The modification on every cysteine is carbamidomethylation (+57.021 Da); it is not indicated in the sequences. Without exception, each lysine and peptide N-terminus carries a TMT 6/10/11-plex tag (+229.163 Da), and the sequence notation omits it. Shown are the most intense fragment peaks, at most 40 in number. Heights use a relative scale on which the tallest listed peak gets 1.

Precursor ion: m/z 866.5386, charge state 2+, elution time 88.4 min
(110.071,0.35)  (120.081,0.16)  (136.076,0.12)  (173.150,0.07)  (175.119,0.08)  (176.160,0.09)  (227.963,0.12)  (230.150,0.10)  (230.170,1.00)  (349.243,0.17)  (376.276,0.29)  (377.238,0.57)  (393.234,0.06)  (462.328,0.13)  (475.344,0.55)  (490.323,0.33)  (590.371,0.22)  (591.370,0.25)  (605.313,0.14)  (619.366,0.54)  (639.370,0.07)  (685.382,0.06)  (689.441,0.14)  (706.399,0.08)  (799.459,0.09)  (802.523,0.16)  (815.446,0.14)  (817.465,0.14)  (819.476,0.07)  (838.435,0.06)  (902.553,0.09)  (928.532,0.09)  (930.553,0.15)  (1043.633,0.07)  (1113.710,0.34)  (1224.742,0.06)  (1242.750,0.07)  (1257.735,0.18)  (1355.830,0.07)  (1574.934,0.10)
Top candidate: FIEPTILVDVK - 0.99
Modifications: only the fixed ones | Formula: C77[13C]8H140N14[15N]2O21 | Monoisotopic mass: 1731.0588 Da | Mass error: +2.2 ppm | Intensity explained: 77% | Bond coverage: 9 of 10 | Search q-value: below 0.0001 | Neutral mass: 1731.063 Da | Stretches of unproven order: P4-T5
Explained peaks: cleaved tag (230.17), b1 (377.24), y2 (475.34), b3 (619.37), y8 (1113.71), b2 (490.32), y1 (376.28), a3 (591.37), y3 (590.37), b9 (1257.74), a1 (349.24), immonium F (120.08), y5 (802.52), b6 (930.55), b5 (817.47), y4 (689.44), a2 (462.33), a6 (902.55), b5-H2O (799.46), int. PTILVD (639.37), y9 (1242.75), b7 (1043.63), y10 (1355.83), y9-H2O (1224.74)

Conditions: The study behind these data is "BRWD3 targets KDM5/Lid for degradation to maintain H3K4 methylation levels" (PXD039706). Source species: Drosophila melanogaster. Digestion enzyme: trypsin. Instrument: Orbitrap Fusion; fragmentation: HCD.